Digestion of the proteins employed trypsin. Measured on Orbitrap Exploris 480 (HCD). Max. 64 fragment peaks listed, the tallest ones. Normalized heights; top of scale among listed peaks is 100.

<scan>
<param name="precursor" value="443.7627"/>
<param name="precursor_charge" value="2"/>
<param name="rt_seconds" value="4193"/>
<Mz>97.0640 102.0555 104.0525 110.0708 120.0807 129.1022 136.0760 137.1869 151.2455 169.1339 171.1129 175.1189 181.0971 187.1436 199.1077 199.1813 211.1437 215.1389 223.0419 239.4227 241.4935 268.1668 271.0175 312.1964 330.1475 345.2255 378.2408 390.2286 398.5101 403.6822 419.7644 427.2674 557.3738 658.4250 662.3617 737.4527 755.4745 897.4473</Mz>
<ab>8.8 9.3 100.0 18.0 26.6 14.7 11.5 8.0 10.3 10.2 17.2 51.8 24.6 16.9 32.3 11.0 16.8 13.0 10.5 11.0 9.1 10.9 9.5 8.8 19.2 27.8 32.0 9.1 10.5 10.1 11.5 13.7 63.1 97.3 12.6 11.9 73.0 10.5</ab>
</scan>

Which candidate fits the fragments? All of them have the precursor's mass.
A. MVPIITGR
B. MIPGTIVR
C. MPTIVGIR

Option C, MPTIVGIR. Ion matches (b and y): 3 for A, 3 for B and 7 for C.

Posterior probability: 99%
Explained peaks: M immonium 104.0525, int. GI 171.1129, y1 175.1189, int. PT-H2O 181.0971, int. TI-CO 187.1436, int. PT 199.1077, int. TI 215.1389, b3 330.1475, y3 345.2255, y7²⁺ 378.2408, y4-NH3 427.2674, y5 557.3738, y6 658.4250, y7 755.4745